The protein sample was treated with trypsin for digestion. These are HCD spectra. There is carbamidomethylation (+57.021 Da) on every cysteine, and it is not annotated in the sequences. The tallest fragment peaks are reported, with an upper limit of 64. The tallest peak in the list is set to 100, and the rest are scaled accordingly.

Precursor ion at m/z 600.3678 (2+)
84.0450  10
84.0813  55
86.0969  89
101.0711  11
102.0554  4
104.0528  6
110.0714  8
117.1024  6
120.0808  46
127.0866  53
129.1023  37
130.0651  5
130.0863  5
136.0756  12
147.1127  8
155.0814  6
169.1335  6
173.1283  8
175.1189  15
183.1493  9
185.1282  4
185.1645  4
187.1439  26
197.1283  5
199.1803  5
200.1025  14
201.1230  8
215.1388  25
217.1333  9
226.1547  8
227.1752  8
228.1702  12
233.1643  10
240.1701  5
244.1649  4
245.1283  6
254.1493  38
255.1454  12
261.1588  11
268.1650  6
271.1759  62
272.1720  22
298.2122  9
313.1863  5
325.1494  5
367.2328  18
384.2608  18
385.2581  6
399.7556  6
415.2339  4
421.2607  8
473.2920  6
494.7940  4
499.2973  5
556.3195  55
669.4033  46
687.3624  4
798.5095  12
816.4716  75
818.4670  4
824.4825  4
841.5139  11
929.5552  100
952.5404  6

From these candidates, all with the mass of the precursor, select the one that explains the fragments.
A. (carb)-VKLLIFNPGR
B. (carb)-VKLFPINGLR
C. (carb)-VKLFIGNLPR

C
How many b and y ions does each candidate match? 5 for A, 6 for B and 10 for C.

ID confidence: 99%
Explained peaks: immonium K-NH3 = 84.0813, immonium L/I = 86.0969, immonium F = 120.0808, y1 = 175.1189, internal-LF-CO = 233.1643, b2-NH3 = 254.1493, y2-NH3 = 255.1454, internal-LF = 261.1588, b2 = 271.1759, y2 = 272.1720, b3-NH3 = 367.2328, b3 = 384.2608, y3 = 385.2581, y4 = 499.2973, y5 = 556.3195, y6 = 669.4033, y7 = 816.4716, y8 = 929.5552